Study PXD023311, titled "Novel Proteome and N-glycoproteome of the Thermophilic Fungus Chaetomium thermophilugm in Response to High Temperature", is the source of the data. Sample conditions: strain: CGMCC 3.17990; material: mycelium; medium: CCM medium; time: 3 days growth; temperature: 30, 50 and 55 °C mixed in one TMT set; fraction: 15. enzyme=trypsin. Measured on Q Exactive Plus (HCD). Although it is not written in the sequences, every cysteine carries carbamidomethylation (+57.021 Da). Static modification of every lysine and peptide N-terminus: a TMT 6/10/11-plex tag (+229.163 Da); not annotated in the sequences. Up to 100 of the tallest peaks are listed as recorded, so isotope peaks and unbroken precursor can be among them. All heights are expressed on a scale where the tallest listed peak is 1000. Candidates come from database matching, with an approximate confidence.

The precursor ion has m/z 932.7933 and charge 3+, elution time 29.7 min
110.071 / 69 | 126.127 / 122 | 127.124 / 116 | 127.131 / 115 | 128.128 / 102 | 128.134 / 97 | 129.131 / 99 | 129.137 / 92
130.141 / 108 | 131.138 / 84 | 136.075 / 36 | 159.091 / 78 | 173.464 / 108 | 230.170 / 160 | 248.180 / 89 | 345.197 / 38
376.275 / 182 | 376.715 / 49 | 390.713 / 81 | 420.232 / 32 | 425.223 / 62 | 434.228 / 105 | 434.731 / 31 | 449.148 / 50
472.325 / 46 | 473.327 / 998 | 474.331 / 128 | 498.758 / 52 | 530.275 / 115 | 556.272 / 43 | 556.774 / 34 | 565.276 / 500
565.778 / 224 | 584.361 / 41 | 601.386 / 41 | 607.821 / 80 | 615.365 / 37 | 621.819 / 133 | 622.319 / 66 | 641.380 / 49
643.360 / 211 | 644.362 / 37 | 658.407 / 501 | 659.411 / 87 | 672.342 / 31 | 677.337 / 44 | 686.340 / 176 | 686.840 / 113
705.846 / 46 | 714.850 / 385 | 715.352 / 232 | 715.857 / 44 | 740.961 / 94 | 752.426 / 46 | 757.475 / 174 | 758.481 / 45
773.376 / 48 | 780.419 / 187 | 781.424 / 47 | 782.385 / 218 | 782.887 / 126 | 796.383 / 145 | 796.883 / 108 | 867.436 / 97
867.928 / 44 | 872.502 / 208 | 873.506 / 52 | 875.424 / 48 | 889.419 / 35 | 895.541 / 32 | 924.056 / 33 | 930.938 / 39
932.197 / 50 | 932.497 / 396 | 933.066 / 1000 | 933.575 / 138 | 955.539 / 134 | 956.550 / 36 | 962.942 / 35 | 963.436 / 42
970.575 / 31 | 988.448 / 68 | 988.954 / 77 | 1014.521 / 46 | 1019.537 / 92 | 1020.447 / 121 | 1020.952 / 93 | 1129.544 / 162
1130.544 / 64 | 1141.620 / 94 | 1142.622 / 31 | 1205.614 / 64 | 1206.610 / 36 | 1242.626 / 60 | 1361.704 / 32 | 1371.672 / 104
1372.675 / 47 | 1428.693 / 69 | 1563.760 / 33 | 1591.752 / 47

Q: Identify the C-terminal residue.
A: Lysine [K].

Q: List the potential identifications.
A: DGQLHSFDLEGYWM[+15.9949]DVGQPK (prob. 99%)

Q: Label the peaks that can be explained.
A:
110.071,Imm-H
126.127,reporter
127.124,reporter
127.131,reporter
128.128,reporter
128.134,reporter
129.131,reporter
129.137,reporter
130.141,reporter
131.138,reporter
136.075,Imm-Y
159.091,Imm-W
230.170,intact tag
345.197,b1
376.275,y1
390.713,b5++
425.223,b6-H2O++
434.228,b6++
434.731,b6++ M+1
449.148,internal WM[+15.9949]D
473.327,y2
474.331,y2 M+1
498.758,b7-H2O++
530.275,b3
556.272,b8-H2O++
556.774,b8-H2O++ M+1
565.276,b8++
565.778,b8++ M+1
584.361,y3-NH3
601.386,y3
615.365,a4
621.819,b9++
622.319,b9++ M+1
641.380,y4-NH3
643.360,b4
644.362,b4 M+1
658.407,y4
659.411,y4 M+1
677.337,b10-H2O++
686.340,b10++
686.840,b10++ M+1
705.846,b11-H2O++
714.850,b11++
715.352,b11++ M+1
715.857,b11++ M+2
752.426,a5
757.475,y5
758.481,y5 M+1
780.419,b5
781.424,b5 M+1
796.383,b12++
796.883,b12++ M+1
872.502,y6
873.506,y6 M+1
889.419,b13++
955.539,y7-CH4SO
956.550,y7-CH4SO M+1
962.942,b14++
963.436,b14++ M+1
1014.521,b7
1019.537,y7
1020.447,b15++
1020.952,b15++ M+1
1129.544,b8
1130.544,b8 M+1
1141.620,y8-CH4SO
1142.622,y8-CH4SO M+1
1205.614,y8
1206.610,y8 M+1
1242.626,b9
1361.704,y10-CH4SO
1371.672,b10
1372.675,b10 M+1
1428.693,b11
1563.760,a12
1591.752,b12